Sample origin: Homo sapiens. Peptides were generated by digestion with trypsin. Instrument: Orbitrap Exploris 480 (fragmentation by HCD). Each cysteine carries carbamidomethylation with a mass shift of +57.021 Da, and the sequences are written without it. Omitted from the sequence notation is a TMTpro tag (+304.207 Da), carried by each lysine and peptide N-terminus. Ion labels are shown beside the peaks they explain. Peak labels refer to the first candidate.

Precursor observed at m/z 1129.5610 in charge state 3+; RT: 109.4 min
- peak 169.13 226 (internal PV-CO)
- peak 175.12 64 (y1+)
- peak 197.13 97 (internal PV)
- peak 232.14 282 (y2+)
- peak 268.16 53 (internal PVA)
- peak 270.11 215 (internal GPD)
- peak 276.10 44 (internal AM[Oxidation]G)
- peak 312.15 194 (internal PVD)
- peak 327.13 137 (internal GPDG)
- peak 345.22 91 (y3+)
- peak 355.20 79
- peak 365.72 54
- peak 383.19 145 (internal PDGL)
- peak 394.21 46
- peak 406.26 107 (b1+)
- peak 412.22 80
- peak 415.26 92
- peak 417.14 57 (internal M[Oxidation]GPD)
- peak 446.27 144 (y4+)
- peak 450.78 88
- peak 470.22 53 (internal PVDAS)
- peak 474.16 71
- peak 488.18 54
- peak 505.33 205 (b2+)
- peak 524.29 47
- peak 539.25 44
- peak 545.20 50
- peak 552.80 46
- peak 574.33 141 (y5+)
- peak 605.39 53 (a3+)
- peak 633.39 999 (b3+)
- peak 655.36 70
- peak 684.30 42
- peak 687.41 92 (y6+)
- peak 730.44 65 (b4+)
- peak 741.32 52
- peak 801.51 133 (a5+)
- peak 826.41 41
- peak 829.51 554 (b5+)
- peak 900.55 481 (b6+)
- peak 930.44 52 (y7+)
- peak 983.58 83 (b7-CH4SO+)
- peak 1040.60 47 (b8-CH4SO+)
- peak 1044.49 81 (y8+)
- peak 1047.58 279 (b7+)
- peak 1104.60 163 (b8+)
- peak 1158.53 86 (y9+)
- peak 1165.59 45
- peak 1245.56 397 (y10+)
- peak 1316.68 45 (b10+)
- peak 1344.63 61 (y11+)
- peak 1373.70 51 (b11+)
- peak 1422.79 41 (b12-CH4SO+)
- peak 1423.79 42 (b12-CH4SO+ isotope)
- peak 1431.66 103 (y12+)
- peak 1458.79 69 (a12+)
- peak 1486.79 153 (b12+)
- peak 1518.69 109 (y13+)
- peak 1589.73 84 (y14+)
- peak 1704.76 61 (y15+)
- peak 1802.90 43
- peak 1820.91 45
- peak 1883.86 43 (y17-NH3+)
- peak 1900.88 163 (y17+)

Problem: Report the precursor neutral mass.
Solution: Subtract 1.00728 from the m/z and multiply the result by 3: 3385.661 Da.

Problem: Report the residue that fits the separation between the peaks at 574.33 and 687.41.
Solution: The residue mass of leucine or isoleucine (L/I) is 113.08, which matches the gap of 113.08.

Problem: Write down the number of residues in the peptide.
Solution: A total of 29 residues.

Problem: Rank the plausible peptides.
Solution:
#1 TVQPVAM[Oxidation]GPDGLPVDASSVSNNY[Phospho]IQTLGR	firm, 99%